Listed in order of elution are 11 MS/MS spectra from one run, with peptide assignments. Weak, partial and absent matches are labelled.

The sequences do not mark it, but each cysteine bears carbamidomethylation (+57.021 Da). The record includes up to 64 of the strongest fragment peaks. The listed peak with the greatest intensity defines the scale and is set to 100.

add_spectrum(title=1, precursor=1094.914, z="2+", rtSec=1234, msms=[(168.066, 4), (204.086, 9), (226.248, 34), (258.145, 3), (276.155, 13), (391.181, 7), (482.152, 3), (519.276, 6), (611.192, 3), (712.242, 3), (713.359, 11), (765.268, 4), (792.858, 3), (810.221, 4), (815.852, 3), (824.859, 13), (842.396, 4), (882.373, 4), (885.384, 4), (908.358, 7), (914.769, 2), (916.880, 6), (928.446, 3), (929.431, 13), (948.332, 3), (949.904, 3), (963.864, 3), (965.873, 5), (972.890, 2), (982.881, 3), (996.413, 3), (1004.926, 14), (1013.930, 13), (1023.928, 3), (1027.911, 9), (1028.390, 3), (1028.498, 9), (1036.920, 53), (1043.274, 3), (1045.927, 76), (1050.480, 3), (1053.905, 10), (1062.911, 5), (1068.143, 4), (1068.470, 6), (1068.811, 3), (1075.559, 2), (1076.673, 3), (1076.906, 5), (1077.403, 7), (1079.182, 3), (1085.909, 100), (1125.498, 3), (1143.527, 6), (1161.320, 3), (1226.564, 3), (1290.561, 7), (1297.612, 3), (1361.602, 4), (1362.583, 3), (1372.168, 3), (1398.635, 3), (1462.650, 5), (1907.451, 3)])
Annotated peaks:
276.16 y2
391.18 y3
519.28 y4
713.36 y6
842.40 y7
929.43 y8
1028.50 y9
1143.53 y10
1290.56 y11
1361.60 y12
1462.65 y13
824.86 y15^2
882.37 y16^2
965.87 y17^2
1161.32 b10
258.15 y2-H2O
1226.56 y11-CH4SO
792.86 y15-CH4SO^2
815.85 y15-H2O^2
916.88 y17-H3PO4^2
810.22 b7-H2O
948.33 b9-H3PO4
908.36 b17-H3PO4^2
1045.93 parent-H3PO4^2
1062.91 parent-CH4SO^2
1085.91 parent-H2O^2
Ranking:
1) EES(+79.97)DGETAM(+15.99)DVSEGHKDEK - almost certain

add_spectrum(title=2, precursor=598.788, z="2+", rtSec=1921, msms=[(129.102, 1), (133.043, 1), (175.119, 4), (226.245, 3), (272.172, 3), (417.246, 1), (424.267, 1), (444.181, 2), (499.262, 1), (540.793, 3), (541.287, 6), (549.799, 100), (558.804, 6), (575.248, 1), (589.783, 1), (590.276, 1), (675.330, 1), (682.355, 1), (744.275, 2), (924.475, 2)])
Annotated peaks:
175.12 y1
417.25 y3
675.33 y5
424.27 b4-H3PO4
682.36 b6-H3PO4
924.48 b8-H3PO4
549.80 parent-H3PO4^2
589.78 parent-H2O^2
590.28 parent-NH3^2
Ranking:
1) RVVS(+79.97)EELER - highly likely

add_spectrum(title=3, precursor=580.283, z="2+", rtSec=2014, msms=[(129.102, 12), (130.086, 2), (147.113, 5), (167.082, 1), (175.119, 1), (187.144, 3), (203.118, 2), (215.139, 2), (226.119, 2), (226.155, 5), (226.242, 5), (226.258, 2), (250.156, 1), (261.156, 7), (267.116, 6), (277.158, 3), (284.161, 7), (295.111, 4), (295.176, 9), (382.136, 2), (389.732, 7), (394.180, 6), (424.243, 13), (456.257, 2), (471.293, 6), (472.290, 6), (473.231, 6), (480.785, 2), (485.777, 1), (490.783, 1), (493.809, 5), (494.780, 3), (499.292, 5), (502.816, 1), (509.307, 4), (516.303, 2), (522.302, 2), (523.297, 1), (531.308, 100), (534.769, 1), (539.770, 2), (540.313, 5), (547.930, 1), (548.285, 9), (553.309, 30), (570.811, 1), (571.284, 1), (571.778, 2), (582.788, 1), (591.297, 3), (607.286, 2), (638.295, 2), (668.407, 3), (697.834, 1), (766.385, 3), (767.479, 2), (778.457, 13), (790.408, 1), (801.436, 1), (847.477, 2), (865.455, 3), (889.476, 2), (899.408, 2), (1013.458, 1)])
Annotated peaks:
147.11 y1
261.16 y2
471.29 y4
638.30 y5
766.39 y6
865.46 y7
295.11 b2
394.18 b3
899.41 b7
1013.46 b8
129.10 y1-H2O
130.09 y1-NH3
540.31 y5-H3PO4
668.41 y6-H3PO4
767.48 y7-H3PO4
591.30 b5-H3PO4
801.44 b7-H3PO4
267.12 a2
548.29 parent-CH4SO^2
571.28 parent-H2O^2
Ranking:
1) M(+15.99)FVKS(+79.97)PLNK - almost certain

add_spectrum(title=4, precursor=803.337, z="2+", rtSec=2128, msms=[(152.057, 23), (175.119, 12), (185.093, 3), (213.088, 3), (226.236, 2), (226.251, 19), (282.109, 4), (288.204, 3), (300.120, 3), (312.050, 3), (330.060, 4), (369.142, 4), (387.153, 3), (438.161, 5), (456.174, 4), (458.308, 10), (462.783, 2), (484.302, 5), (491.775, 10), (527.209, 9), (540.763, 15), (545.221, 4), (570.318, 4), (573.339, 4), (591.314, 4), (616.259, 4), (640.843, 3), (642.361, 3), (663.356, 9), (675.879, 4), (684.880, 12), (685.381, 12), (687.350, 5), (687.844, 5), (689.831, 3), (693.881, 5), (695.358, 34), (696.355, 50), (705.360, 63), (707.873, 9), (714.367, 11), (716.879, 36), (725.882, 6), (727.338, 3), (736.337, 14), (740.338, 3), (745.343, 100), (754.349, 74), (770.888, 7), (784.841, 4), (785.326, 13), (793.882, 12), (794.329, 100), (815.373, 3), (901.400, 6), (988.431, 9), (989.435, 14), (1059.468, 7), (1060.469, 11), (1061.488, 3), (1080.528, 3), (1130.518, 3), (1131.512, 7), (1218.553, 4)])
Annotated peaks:
175.12 y1
288.20 y2
458.31 y4
573.34 y5
740.34 y6
1080.53 y9
540.76 y9^2
642.36 y6-H3PO4
491.78 y9-H3PO4^2
689.83 y12-H3PO4^2
213.09 b2-H2O
754.35 parent-H3PO4^2
794.33 parent-H2O^2
Ranking:
1) ETQS(+79.97)PSRS(+79.97)DGLIR - more likely than not
2) ET(+79.97)QSPSRS(+79.97)DGLIR - less likely
Too few site-determining ions to place the modification firmly.

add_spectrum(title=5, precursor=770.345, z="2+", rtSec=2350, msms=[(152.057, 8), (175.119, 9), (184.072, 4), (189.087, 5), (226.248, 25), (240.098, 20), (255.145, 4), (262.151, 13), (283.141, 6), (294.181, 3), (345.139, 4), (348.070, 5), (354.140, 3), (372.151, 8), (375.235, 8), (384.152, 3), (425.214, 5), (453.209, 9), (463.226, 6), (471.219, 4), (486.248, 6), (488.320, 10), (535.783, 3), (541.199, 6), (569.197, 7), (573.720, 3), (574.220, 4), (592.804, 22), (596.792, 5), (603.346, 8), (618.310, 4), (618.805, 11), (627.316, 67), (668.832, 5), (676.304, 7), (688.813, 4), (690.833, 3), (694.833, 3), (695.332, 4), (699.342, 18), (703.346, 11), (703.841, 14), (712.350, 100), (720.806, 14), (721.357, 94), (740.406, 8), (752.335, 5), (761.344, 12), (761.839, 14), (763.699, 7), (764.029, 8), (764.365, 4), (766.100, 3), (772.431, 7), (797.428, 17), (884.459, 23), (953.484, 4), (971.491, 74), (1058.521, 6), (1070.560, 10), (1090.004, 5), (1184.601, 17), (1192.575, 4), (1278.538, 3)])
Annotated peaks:
175.12 y1
262.15 y2
375.24 y3
488.32 y4
603.35 y5
740.41 y6
797.43 y7
884.46 y8
971.49 y9
486.25 y9^2
1070.56 y10
535.78 y10^2
1184.60 y11
592.80 y11^2
676.30 y12^2
189.09 b2
569.20 b5
1278.54 b12
953.48 y9-H2O
627.32 y12-H3PO4^2
372.15 b4-H3PO4
471.22 b5-H3PO4
574.22 b11-H2O^2
541.20 a5
721.36 parent-H3PO4^2
761.34 parent-H2O^2
Ranking:
1) STS(+79.97)NVSSGHDLLSR - almost certain

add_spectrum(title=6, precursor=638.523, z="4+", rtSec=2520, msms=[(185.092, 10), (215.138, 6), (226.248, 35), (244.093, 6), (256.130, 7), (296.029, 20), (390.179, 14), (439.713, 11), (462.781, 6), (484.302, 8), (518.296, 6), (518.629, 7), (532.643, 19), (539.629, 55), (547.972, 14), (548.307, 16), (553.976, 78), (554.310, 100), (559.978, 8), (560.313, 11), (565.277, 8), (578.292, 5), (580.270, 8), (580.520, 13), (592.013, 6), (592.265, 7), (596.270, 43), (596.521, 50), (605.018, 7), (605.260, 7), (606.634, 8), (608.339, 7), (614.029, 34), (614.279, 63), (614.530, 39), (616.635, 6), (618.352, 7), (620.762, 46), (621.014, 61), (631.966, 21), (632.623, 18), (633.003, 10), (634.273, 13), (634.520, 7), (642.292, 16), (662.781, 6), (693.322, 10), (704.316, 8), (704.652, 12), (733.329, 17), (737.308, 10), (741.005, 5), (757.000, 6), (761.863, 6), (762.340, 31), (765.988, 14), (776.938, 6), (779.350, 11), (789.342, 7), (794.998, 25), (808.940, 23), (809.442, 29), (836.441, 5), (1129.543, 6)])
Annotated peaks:
642.29 y5
779.35 y6
390.18 y6^2
439.71 y7^2
765.99 y19^3
795.00 y20^3
620.76 y21^4
256.13 b3
662.78 b12^2
578.29 y5-CH4SO
1129.54 y10-H3PO4
565.28 y10-H3PO4^2
605.26 y10-H2O^2
761.86 y13-H3PO4^2
614.03 parent-H3PO4^4
634.27 parent-NH3^4
614.28 parent-H3PO4^4 M+1
614.53 parent-H3PO4^4 M+2
621.01 y21^4 M+1
634.52 parent-NH3^4 M+1
Ranking:
1) APSSSEGWEHQQPAT(+79.97)VHGYQM(+15.99)K - highly likely

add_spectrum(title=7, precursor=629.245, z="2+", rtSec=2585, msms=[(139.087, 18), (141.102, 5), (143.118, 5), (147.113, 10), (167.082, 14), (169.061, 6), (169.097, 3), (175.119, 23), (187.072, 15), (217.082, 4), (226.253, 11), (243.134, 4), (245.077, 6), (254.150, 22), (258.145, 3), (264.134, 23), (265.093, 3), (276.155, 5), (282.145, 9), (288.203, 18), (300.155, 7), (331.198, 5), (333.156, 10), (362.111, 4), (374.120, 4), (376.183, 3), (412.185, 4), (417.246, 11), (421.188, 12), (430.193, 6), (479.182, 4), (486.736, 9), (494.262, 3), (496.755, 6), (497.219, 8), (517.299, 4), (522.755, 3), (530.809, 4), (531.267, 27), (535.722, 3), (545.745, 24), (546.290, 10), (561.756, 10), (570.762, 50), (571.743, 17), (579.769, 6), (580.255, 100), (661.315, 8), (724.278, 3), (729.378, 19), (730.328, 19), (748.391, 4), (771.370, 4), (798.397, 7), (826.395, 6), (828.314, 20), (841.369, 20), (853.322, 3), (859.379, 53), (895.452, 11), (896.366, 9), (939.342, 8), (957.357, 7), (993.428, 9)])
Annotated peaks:
147.11 y1
276.16 y2
517.30 y4
729.38 y6
993.43 y8
497.22 y8^2
545.75 y9^2
362.11 b3
258.15 y2-H2O
798.40 y7-H3PO4
895.45 y8-H3PO4
496.76 y9-H3PO4^2
167.08 b2-H3PO4
264.13 b3-H3PO4
580.26 parent-H3PO4^2
Ranking:
1) S(+79.97)PPS(+79.97)PDQIEK - almost certain
Probable second peptide in the scan: DEEINYYPSK (2+, m/z 629.29): b2 245.08, y3 331.20, b3 374.12, y4 494.26, y6 771.37

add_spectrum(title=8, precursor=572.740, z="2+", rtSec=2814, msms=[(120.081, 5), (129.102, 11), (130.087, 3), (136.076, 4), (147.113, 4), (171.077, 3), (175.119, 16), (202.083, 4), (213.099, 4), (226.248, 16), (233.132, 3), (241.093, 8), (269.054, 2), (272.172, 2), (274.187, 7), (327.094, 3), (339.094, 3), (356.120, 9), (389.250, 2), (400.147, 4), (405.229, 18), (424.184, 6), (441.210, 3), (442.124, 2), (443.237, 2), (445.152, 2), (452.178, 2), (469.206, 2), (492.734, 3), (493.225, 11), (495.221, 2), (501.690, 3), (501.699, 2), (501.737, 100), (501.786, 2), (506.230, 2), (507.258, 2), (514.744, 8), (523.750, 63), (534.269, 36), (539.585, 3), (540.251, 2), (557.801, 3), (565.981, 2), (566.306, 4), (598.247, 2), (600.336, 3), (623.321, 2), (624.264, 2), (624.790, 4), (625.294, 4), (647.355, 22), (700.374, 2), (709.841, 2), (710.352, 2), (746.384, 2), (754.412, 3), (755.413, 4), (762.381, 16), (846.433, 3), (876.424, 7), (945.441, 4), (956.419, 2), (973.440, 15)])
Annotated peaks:
175.12 y1
274.19 y2
405.23 y3
534.27 y4
647.36 y5
762.38 y6
876.42 y7
269.05 b2
945.44 y8-H3PO4
171.08 b2-H3PO4
400.15 b4-H3PO4
523.75 parent-H3PO4^2
Ranking:
1) TS(+79.97)NDLEMVR - highly likely
2) T(+79.97)SNDLEMVR - less likely
Too few site-determining ions to place the modification firmly.

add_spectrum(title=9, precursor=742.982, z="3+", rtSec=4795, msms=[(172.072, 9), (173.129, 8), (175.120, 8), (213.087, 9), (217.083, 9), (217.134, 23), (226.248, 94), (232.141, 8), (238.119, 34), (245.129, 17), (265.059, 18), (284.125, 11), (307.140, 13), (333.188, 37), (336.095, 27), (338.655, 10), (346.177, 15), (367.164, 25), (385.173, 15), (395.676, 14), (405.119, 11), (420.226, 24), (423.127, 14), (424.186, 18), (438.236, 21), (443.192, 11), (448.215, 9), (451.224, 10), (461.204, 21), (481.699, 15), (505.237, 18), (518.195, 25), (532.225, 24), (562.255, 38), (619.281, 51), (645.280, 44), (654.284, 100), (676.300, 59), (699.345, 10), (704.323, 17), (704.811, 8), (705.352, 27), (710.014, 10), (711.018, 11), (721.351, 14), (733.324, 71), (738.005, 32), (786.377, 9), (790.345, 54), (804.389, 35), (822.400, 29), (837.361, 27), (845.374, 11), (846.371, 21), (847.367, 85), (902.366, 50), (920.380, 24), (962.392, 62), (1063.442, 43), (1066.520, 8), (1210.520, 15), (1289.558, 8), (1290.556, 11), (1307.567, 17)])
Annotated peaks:
175.12 y1
232.14 y2
333.19 y3
448.22 y4
505.24 y5
562.26 y6
619.28 y7
676.30 y8
338.66 y8^2
733.32 y9
367.16 y9^2
790.35 y10
395.68 y10^2
847.37 y11
424.19 y11^2
962.39 y12
481.70 y12^2
1063.44 y13
532.23 y13^2
1210.52 y14
1307.57 y15
654.28 y15^2
704.81 y16^2
846.37 y19^2
265.06 b2
336.10 b3
423.13 b4
920.38 b9
1289.56 y15-H2O
645.28 y15-H2O^2
837.36 y19-H2O^2
238.12 b3-H3PO4
405.12 b4-H2O
438.24 b5-H3PO4
721.35 b8-H3PO4
822.40 b9-H3PO4
902.37 b9-H2O
1066.52 b11-H3PO4
172.07 internal-GGG
213.09 internal-PD
217.08 internal-TD
217.13 internal-PF-CO
245.13 internal-PF
284.13 internal-PDA
346.18 internal-TPF
385.17 internal-PDAT
461.20 internal-PFTD
1290.56 y15-H2O M+1
Ranking:
1) S(+79.97)PASLPDATPFTDGGGGGGGDTGR - highly likely
Taxon: Arabidopsis thaliana

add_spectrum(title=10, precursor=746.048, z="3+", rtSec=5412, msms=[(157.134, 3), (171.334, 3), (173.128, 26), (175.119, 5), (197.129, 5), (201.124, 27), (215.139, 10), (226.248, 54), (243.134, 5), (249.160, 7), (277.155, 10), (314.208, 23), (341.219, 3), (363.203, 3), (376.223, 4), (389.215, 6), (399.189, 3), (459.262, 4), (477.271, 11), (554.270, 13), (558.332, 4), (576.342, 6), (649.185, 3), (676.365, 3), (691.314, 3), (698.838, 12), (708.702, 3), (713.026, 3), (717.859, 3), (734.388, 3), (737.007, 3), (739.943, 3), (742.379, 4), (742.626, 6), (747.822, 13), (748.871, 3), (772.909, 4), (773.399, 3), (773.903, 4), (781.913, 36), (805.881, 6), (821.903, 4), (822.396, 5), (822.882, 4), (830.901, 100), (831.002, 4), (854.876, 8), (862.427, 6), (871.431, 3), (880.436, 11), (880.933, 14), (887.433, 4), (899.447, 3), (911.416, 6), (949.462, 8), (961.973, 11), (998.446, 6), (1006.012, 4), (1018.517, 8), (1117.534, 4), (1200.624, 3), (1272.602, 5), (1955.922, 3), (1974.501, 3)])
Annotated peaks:
389.22 y3
1200.62 y11
830.90 y15^2
880.44 y16^2
961.97 y17^2
1018.52 y18^2
201.12 b2
314.21 b3
477.27 b4
576.34 b5
781.91 y15-H3PO4^2
821.90 y15-H2O^2
822.40 y15-NH3^2
871.43 y16-H2O^2
459.26 b4-H2O
558.33 b5-H2O
173.13 a2
197.13 internal-VP
249.16 internal-LY-CO
277.16 internal-LY
376.22 internal-LYV
880.93 y16^2 M+1
Ranking:
1) SILYVPPVS(+79.97)PSGKDDIVNQK - highly likely

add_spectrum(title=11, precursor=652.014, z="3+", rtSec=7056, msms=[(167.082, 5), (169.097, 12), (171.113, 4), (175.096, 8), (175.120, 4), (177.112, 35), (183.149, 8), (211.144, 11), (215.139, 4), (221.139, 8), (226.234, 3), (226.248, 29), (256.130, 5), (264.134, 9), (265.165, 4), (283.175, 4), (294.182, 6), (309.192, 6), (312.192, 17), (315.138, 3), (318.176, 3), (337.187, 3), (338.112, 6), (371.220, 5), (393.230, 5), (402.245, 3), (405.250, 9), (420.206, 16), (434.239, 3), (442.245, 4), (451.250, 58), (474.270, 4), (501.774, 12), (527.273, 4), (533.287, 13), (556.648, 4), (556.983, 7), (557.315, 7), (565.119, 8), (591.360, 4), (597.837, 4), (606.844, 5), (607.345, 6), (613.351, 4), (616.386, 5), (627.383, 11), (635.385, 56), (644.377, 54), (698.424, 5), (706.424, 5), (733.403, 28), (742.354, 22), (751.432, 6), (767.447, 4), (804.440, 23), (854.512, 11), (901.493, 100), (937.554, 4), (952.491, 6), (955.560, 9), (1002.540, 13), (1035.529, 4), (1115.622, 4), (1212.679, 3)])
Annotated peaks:
175.12 y1
402.25 y3
533.29 y4
733.40 y6
804.44 y7
901.49 y8
451.25 y8^2
1002.54 y9
501.77 y9^2
1115.62 y10
1212.68 y11
606.84 y11^2
171.11 b2
338.11 b3
742.35 b7
952.49 b9
442.25 y8-H2O^2
597.84 y11-H2O^2
751.43 y14-H2O^2
337.19 b4-H3PO4
434.24 b5-H3PO4
644.38 b7-H3PO4
854.51 b9-H3PO4
955.56 b10-H3PO4
1035.53 b10-H2O
169.10 internal-PA
183.15 internal-PL-CO
211.14 internal-PL
215.14 internal-LT
256.13 internal-PAS
294.18 internal-PLT-H2O
312.19 internal-PLT
405.25 internal-PPPL
607.35 y11^2 M+1
Ranking:
1) VAS(+79.97)PPPLPLTPASLMNLR - almost certain

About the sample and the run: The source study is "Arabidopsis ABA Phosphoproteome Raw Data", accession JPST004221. Sample origin: Arabidopsis thaliana. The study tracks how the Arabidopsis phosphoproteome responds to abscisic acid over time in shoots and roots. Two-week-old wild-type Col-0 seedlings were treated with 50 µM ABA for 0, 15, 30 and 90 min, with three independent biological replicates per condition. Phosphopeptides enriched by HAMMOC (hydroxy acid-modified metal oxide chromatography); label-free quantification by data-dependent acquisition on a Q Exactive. The sample: strain: Col-0; genotype: wild type; material: shoot; treatment: abscisic acid (ABA); dose: 50 µM; time: 90 min; extract: phosphopeptide enrichment (HAMMOC). Digestion protease: trypsin. Instrument: Q Exactive, HCD.